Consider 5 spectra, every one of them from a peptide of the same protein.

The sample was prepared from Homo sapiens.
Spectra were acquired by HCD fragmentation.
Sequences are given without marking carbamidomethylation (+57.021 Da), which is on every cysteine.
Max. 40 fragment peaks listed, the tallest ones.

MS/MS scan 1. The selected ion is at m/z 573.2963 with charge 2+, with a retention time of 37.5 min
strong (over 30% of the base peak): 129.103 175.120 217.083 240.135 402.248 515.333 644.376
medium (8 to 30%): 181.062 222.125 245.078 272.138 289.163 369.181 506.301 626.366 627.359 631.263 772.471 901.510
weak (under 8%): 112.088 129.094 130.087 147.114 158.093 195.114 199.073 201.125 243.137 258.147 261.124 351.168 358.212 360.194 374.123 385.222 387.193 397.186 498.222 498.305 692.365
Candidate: DEEKEIINR
Reliability: 0.99
Annotation: 112.088 -> imm. R-NH3, 158.093 -> y1-NH3, 175.120 -> y1, 217.083 -> a2, 240.135 -> int EK-H2O, 243.137 -> int EI, 245.078 -> b2, 258.147 -> int EK, 272.138 -> y2-NH3, 289.163 -> y2, 369.181 -> int EEK-H2O, 374.123 -> b3, 385.222 -> y3-NH3, 387.193 -> int EEK, 402.248 -> y3, 498.305 -> y4-NH3, 515.333 -> y4, 626.366 -> y5-H2O, 631.263 -> b5, 644.376 -> y5, 772.471 -> y6, 901.510 -> y7

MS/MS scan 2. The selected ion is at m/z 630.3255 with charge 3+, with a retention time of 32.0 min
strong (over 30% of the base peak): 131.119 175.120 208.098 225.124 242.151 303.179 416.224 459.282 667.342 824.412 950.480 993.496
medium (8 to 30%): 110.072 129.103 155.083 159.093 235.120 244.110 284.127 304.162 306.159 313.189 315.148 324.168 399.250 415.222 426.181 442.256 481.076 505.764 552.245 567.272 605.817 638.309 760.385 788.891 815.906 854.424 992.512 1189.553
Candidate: LQAGWSVHPGGQPDRQR
Reliability: 0.99
Annotation: 110.072 -> imm. H, 155.083 -> int PG, 159.093 -> imm. W, 175.120 -> y1, 225.124 -> b2-NH3, 235.120 -> int HP, 242.151 -> b2, 244.110 -> int GW, 303.179 -> y2, 306.159 -> int SVH-H2O, 313.189 -> b3, 315.148 -> int AGW, 324.168 -> int SVH, 442.256 -> y3-NH3, 459.282 -> y3, 505.764 -> y9^2, 552.245 -> int PGGQPD, 667.342 -> y12^2, 760.385 -> y13^2, 788.891 -> y14^2, 815.906 -> y15-NH3^2, 824.412 -> y15^2, 992.512 -> y9-H2O, 993.496 -> y9-NH3

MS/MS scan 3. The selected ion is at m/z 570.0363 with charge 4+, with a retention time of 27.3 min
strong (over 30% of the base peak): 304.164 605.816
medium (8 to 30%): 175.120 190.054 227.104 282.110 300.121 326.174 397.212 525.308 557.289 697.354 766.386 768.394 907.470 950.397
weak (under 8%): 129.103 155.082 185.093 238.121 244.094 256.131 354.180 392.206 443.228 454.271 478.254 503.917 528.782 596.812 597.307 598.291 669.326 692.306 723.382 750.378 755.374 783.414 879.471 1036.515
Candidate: DQKPEVAPSDPGTTAPPREER
Reliability: 0.99
Annotation: 155.082 -> int PG, 175.120 -> y1, 185.093 -> int PS, 227.104 -> int PE, 238.121 -> int APS-H2O, 244.094 -> b2, 256.131 -> int APS, 282.110 -> int PSD-H2O, 300.121 -> int PSD, 304.164 -> y2, 326.174 -> int PEV, 354.180 -> b3-H2O, 397.212 -> int PEVA, 454.271 -> int KPEV, 478.254 -> y8^2, 503.917 -> y14^3, 528.782 -> y9^2, 557.289 -> y10^2, 596.812 -> y11-H2O^2, 597.307 -> y11-NH3^2, 598.291 -> b5, 605.816 -> y11^2, 697.354 -> b6, 750.378 -> b7-H2O, 755.374 -> y14^2, 766.386 -> y6-NH3, 768.394 -> b7, 783.414 -> y6

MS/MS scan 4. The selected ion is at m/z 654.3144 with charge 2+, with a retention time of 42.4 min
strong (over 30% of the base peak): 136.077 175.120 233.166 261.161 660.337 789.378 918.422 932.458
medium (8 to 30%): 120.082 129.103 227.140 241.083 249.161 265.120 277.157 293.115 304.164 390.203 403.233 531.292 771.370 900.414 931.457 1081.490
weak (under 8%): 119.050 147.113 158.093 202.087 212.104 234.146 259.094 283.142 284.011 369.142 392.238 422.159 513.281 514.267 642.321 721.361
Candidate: [Acetyl]-ALYEEEQVER
Reliability: 0.99
Annotation: 136.077 -> imm. Y, 158.093 -> y1-NH3, 175.120 -> y1, 227.140 -> b2, 241.083 -> int EE-H2O, 249.161 -> int LY-CO, 259.094 -> int EE, 265.120 -> int YE-CO, 277.157 -> int LY, 293.115 -> int YE, 304.164 -> y2, 390.203 -> b3, 403.233 -> y3, 422.159 -> int YEE, 513.281 -> y4-H2O, 514.267 -> y4-NH3, 531.292 -> y4, 642.321 -> y5-H2O, 660.337 -> y5, 771.370 -> y6-H2O, 789.378 -> y6, 900.414 -> y7-H2O, 918.422 -> y7, 1081.490 -> y8

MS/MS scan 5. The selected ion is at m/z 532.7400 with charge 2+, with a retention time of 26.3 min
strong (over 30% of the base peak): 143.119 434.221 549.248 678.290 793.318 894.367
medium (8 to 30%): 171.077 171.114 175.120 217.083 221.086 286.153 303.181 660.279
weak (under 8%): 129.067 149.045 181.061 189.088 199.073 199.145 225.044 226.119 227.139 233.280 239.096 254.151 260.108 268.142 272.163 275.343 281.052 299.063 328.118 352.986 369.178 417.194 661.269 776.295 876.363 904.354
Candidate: GITDEDMQR
Reliability: 0.99
Annotation: 143.119 -> a2, 171.114 -> b2, 175.120 -> y1, 189.088 -> int TD-CO, 199.073 -> int TD-H2O, 217.083 -> int TD, 254.151 -> b3-H2O, 260.108 -> int MQ, 272.163 -> b3, 286.153 -> y2-NH3, 303.181 -> y2, 369.178 -> b4-H2O, 417.194 -> y3-NH3, 434.221 -> y3, 549.248 -> y4, 660.279 -> y5-H2O, 661.269 -> y5-NH3, 678.290 -> y5, 776.295 -> y6-NH3, 793.318 -> y6, 876.363 -> y7-H2O, 894.367 -> y7

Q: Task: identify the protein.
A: Rabphilin-3A (RPH3A, Q9Y2J0).

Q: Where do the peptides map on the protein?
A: LQAGWSVHPGGQPDRQR (29-45), DEEKEIINR (52-60), DQKPEVAPSDPGTTAPPREER (312-332), GITDEDMQR (467-475), ALYEEEQVER (535-544).

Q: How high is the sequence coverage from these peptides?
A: Covered: 66 of 694 residues = 10%.